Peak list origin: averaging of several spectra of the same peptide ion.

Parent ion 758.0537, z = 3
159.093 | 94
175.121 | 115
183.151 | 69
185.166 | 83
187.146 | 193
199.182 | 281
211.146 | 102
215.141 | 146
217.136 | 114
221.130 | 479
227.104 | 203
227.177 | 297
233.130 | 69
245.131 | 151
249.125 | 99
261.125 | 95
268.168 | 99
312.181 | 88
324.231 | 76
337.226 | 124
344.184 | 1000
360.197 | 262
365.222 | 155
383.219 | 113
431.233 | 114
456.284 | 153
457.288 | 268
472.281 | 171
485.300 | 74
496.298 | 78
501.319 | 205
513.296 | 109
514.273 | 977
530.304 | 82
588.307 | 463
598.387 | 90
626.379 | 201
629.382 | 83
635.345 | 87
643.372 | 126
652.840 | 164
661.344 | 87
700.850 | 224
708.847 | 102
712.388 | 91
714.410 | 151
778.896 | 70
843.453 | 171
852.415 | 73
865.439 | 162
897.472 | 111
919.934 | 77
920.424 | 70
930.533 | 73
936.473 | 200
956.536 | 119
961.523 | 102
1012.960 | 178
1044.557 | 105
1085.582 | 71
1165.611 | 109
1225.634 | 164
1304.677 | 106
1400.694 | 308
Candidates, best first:
* LLVGWM[Oxidation]GVPDGEEMLQPTRK (confidence 0.90)
Mods: oxidation on M6
Chemical formula: C100H162N26O30S2
Share of listed intensity explained: 15%
Backbone bonds with an ion: 6 of 19
Marked peaks: {"1400.694": "y12", "227.177": "b2", "199.182": "a2", "700.850": "y12^2", "501.319": "y4", "159.093": "imm. W", "629.382": "y5", "852.415": "y15^2", "778.896": "y14^2"}

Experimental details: The specimen is from Escherichia coli. The experiment used HCD for fragmentation.